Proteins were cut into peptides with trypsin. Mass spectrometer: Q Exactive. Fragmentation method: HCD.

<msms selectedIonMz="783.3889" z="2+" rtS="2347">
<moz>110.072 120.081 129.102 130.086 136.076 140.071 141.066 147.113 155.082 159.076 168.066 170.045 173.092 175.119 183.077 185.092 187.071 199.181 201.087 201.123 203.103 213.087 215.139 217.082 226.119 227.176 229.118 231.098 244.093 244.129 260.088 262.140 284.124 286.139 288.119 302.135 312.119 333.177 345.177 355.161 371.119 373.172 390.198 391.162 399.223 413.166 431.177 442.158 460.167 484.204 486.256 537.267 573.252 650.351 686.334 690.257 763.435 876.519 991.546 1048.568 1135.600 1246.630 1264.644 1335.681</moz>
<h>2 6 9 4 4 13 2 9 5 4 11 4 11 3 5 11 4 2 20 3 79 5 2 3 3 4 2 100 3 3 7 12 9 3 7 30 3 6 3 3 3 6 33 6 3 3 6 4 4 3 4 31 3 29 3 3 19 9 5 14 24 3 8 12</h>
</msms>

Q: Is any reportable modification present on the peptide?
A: No modifications to list.

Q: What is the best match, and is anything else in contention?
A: TEAESGDIILFGADK
Reliability: 99%

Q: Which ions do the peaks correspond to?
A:
231.098 b2
203.103 a2
390.198 y4
537.267 y5
302.135 b3
650.351 y6
1135.600 y11
201.087 internal EA
763.435 y7
1048.568 y10
1335.681 y13
262.140 y2
173.092 internal EA-28
284.124 b3-18
147.113 y1
876.519 y8
129.102 y1-18
1264.644 y12
260.088 internal SGD
288.119 internal AES
120.081 imm F
431.177 b4
373.172 y4-17
333.177 y3
391.162 internal FGAD
183.077 internal EA-18
213.087 b2-18
991.546 y9
159.076 internal AD-28
130.086 y1-17
187.071 internal AD
227.176 internal II
244.093 internal GAD
399.223 internal GDII
244.129 y2-18
286.139 internal GDI
201.123 internal DI-28
413.166 b4-18
690.257 b7
1246.630 y12-18
217.082 internal ES
229.118 internal DI
199.181 internal II-28

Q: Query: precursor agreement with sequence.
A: The calculated m/z is 783.3883, so the error is +0.8 ppm.

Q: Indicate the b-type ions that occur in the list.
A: b2, b3, b4 and b7.

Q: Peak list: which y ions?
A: y1, y2, y3, y4, y5, y6, y7, y8, y9, y10, y11, y12 and y13.